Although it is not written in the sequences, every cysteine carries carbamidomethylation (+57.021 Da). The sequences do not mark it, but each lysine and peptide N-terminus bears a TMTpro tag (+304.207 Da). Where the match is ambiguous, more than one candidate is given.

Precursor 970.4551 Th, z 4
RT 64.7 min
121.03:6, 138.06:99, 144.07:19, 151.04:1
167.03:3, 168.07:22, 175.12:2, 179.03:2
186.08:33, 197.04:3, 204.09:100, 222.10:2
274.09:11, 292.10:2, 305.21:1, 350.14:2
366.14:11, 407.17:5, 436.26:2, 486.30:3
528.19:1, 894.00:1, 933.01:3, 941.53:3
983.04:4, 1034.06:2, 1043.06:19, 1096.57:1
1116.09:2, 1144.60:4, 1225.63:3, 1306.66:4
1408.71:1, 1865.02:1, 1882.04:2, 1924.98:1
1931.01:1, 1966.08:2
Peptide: MIENGSLSFLPTLR plus an N-glycan near 1997 Da; its composition is open (90%)
Interpreted peaks:
204.09: ox HexNAc
138.06: ox HexNAc fragment
186.08: ox HexNAc-H2O
168.07: ox HexNAc-2H2O
144.07: ox HexNAc fragment
1043.06: Y1^2
366.14: ox HexHexNAc
1144.60: Y2^2
1306.66: Y4^2
941.53: Y0^2
1225.63: Y3^2
486.30: y4
1882.04: Y0
436.26: b1
1116.09: Y1+Fuc^2
175.12: y1
528.19: ox Hex2HexNAc
305.21: whole tag

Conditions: organism=Homo sapiens. The sample: material: aortic valve leaflet; extract: guanidine HCl extract, glycopeptide enriched (HILIC-Z); multiplexed groups: control valve, noncalcified and calcified regions of diseased valve, pooled reference. Digested with trypsin. For these measurements the instrument was Orbitrap Ascend and fragmentation was done by HCD.